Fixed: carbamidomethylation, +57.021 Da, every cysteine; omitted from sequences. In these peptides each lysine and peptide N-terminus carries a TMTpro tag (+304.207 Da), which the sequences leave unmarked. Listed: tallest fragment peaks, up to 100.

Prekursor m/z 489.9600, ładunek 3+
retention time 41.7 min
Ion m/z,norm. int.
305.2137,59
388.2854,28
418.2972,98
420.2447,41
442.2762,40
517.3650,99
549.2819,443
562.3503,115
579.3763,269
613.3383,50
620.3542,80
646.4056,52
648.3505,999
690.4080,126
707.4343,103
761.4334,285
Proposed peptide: DEVLQQK 0.99
Formula: C52[13C]14H112N12[15N]4O20
Theoretical neutral mass: 1466.8590 Da
Mass error: -0.6 ppm
Backbone bonds with an ion: 4 of 6
Precursor neutral mass: 1466.858 Da
Residues whose order the peaks leave open: D1-E2, Q6-K7
Annotation: 305.21 whole tag, 549.28 b2, 562.35 y2-NH3, 579.38 y2, 620.35 a3, 648.35 b3, 690.41 y3-NH3, 707.43 y3, 761.43 b4

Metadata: This sample is of Homo sapiens origin. Urea lysis, reduction/alkylation, Lys-C digestion, TMTpro 16-plex labelling, pooling, high-pH reversed-phase fractionation into 24 concatenated fractions; nanoLC C18 120-min gradient, Q Exactive HF-X, top-20 DDA. Conditions of this sample: run type: fraction series; extract: whole proteome (no phospho-enrichment); tmt channels: vehicle (DMSO) or ALK inhibitor (AL1), monoculture or coculture with fibroblasts, 4 replicates each; fraction: 10.